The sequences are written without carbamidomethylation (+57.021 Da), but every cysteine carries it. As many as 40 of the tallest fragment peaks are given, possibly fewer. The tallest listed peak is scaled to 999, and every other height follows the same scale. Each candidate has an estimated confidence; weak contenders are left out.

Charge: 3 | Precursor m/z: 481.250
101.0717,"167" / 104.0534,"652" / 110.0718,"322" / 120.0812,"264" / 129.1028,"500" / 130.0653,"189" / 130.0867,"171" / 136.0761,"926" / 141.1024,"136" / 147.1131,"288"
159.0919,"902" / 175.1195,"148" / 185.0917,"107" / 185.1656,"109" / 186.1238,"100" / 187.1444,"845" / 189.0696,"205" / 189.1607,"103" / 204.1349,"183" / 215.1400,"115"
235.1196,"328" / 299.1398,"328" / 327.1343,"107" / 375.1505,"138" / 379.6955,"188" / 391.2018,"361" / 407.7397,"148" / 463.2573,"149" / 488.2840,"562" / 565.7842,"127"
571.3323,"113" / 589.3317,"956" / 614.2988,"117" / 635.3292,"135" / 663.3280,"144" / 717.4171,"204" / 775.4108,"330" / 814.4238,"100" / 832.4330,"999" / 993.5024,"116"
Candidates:
#1 TLPHEILEM[+15.9949]TNK (leaning, 70%)
#2 anything else (doubtful, 30%)
Marked peaks:
  104.0534 M immonium
  110.0718 H immonium
  129.1028 y1-18
  130.0867 y1-17
  147.1131 y1
  187.1444 a2
  215.1400 b2
  565.7842 y9(2+)
  614.2988 y10(2+)
  993.5024 y8

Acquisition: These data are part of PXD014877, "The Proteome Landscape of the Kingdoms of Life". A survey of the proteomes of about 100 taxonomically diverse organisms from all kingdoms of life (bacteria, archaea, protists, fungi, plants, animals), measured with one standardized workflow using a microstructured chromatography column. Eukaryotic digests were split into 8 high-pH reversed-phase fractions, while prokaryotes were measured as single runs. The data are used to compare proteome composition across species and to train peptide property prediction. Sample conditions: organism: Gallus gallus; fraction: high-pH fraction 7. Proteolysis was carried out with trypsin. The measurements used Q Exactive as the mass spectrometer and HCD for fragmentation.